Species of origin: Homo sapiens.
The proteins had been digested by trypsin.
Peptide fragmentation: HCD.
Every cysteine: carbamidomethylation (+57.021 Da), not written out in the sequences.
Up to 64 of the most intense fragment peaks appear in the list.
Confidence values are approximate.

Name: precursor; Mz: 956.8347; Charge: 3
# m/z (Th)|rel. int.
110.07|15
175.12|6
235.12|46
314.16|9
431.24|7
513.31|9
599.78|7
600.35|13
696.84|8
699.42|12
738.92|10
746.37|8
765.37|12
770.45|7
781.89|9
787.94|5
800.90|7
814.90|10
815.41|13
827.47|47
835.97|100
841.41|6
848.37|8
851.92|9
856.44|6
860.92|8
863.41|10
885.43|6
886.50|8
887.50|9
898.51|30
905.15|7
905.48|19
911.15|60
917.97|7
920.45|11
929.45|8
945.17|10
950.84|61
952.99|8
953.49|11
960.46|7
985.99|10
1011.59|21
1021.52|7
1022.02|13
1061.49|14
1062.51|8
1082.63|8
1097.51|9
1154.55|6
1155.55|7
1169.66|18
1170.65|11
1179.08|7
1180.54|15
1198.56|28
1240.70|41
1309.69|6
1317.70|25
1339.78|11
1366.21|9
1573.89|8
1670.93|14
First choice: HPPEQTNGVHTPPHVASALAGAVSPGALR, probability 0.99
Formula: C125H198N40O38
Precursor mass error: +1.1 ppm
Matched intensity: 79%
Bond coverage: 19 of 28
Protein: F-box only protein 42 (FBXO42, Q6P3S6)
Position in protein: 529-557
Species: Homo sapiens
Measured neutral mass: 2867.482 Da
Order taken from the database: P3-V9, P25-L28
Assignments: 110.07 is imm H; 175.12 is y(1); 235.12 is b(2); 314.16 is b(3)-H2O; 431.24 is int PPHV; 513.31 is y(5); 599.78 is b(11)++; 600.35 is y(6); 696.84 is b(13)++; 699.42 is y(7); 738.92 is y(16)++; 765.37 is b(14)++; 770.45 is y(8); 814.90 is b(15)++; 815.41 is b(15)++ iso1; 827.47 is y(9); 835.97 is y(18)++; 841.41 is b(16)-H2O++; 885.43 is b(17)-NH3++; 886.50 is y(19)++; 898.51 is y(10); 911.15 is y(28)+++; 920.45 is b(18)-H2O++; 929.45 is b(18)++; 950.84 is parent-H2O+++; 960.46 is b(9); 985.99 is b(19)++; 1011.59 is y(11); 1021.52 is b(20)++; 1022.02 is b(20)++ iso1; 1082.63 is y(12); 1097.51 is b(10); 1169.66 is y(13); 1180.54 is b(11)-H2O; 1198.56 is b(11); 1240.70 is y(14); 1317.70 is y(27)++; 1339.78 is y(15); 1366.21 is y(28)++; 1573.89 is y(17); 1670.93 is y(18)